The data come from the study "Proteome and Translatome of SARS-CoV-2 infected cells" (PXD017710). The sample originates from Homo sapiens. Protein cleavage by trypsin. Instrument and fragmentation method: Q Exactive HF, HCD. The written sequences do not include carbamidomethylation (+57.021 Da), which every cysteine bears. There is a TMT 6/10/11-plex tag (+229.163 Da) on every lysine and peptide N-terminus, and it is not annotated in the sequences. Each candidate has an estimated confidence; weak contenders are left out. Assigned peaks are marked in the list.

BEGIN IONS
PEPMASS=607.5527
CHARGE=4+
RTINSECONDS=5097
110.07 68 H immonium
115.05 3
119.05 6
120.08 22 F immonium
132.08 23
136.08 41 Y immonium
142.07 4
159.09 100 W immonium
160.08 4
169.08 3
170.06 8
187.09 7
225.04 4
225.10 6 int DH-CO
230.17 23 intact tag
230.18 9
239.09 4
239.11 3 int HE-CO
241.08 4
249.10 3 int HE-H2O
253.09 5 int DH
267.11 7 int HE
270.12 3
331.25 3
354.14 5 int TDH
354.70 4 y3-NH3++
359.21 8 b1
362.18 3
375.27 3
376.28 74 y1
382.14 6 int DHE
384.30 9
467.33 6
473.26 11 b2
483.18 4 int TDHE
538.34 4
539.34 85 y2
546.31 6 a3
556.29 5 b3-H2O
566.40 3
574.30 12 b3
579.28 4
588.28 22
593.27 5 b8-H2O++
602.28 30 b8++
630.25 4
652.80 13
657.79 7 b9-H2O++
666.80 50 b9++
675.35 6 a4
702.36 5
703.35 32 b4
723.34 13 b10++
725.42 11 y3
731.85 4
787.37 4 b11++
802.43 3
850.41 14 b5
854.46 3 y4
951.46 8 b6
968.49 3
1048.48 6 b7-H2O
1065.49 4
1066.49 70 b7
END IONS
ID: ENTEFTDHELQEWYK
ID confidence: high
Mods: only the fixed ones | Matched intensity: 81% | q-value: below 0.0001 | Protein: Hippocalcin-like protein 1 (HPCAL1, P37235) | Protein positions: 18-32 | Taxon: Homo sapiens | Precursor neutral mass: 2426.182 Da